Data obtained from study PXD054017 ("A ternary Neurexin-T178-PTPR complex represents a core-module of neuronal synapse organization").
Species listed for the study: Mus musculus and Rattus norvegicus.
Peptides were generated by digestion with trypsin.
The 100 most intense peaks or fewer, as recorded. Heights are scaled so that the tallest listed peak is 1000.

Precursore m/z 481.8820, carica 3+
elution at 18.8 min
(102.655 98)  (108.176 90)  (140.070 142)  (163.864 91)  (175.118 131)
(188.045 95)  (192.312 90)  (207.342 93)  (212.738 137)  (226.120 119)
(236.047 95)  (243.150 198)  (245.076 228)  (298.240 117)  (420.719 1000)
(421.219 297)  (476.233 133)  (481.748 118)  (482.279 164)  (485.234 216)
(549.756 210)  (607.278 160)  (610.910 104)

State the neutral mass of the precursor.
Neutral mass: 1442.624 Da; formula: (m/z − 1.00728) × 3.

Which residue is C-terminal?
That is arginine (R).

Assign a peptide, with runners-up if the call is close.
ETDEEPEEPGRR
Estimated probability: 99%
Other possibilities: nothing close

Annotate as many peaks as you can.
175.12,y(1)
243.15,y(4)²⁺
245.08,int(DE)
420.72,y(7)²⁺
421.22,y(7)²⁺ isotope
476.23,y(8)-H2O²⁺
485.23,y(8)²⁺
549.76,y(9)²⁺
607.28,y(10)²⁺

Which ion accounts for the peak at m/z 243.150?
Peak m/z 243.150 -> y(4)²⁺: the last 4 residues (PGRR), charge 2+.